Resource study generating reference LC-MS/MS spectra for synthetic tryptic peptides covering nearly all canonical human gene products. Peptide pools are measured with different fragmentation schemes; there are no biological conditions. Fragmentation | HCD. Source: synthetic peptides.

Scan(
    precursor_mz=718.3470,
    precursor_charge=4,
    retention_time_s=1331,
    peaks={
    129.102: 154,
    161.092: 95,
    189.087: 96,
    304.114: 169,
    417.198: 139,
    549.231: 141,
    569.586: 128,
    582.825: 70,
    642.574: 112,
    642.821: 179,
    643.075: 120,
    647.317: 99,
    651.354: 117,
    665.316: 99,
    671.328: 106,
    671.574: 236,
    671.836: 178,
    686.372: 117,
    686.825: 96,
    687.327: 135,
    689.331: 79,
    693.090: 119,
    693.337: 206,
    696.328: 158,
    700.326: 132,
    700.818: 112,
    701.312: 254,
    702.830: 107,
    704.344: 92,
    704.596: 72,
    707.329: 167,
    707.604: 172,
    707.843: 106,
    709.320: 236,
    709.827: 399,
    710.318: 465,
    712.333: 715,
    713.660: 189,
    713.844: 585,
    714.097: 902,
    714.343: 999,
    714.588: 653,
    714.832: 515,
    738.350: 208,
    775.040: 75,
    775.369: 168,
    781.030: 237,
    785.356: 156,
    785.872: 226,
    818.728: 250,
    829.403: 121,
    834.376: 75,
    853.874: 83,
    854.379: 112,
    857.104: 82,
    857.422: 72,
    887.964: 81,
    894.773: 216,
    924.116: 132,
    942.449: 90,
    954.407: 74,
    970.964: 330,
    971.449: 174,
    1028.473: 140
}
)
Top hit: TSDLIQHQKIHTNEKPYQC[+57.0215]NAC[+57.0215]GK
Certainty: strong, 90%
Chemical formula: C120H192N38O40S2
Monoisotopic mass: 2869.3599 Da
Explained intensity: 54%
Cleavages seen: 9 of 23
Residues whose order the peaks leave open: H7-I10, T12-K15, P16-K24
Annotation:
mz,ion
549.231,y9²⁺
785.356,y13²⁺
853.874,y14²⁺
569.586,y14³⁺
738.350,y18³⁺
781.030,y19³⁺
818.728,y20³⁺
642.574,y21⁴⁺
894.773,y22³⁺
671.328,y22⁴⁺
693.090,y23⁴⁺
189.087,b2
304.114,b3
417.198,b4
582.825,b10²⁺
651.354,b11²⁺
129.102,y1-H2O
161.092,a2
713.844,precursor-H2O⁴⁺
714.097,precursor-NH3⁴⁺
642.821,y21⁴⁺ isotope
643.075,y21⁴⁺ 2nd isotope
671.574,y22⁴⁺ isotope
693.337,y23⁴⁺ isotope
714.343,precursor-NH3⁴⁺ isotope
714.588,precursor-NH3⁴⁺ 2nd isotope
714.832,precursor-NH3⁴⁺ 3rd isotope
854.379,y14²⁺ isotope